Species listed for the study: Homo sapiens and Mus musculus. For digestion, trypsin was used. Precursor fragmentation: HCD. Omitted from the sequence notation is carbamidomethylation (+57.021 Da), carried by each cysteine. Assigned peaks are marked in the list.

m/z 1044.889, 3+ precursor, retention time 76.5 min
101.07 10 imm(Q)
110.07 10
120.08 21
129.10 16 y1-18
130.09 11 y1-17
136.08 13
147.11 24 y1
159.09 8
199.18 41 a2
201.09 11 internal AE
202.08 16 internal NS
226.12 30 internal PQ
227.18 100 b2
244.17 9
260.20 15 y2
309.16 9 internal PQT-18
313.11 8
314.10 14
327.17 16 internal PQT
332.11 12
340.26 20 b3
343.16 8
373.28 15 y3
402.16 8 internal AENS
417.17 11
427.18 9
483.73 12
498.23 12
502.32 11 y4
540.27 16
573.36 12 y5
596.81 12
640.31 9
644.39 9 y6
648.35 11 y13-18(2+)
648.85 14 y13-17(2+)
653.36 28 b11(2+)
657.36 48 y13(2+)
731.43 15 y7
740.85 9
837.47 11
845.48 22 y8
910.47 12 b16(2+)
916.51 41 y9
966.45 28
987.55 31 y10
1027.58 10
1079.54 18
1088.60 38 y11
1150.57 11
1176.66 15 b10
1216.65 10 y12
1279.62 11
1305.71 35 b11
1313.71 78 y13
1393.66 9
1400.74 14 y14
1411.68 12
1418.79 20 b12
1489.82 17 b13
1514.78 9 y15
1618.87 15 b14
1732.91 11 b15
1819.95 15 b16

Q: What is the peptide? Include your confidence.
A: LLIPERDPLEEIAENSPQTAANSAAELLK
Conf.: 99%

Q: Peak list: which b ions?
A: b2, b3, b10, b11, b12, b13, b14, b15 and b16.

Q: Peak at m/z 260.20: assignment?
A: Peak m/z 260.20 -> y2: the last 2 residues (LK), charge 1+.

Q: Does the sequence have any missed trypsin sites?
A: Missed after R6; count 1.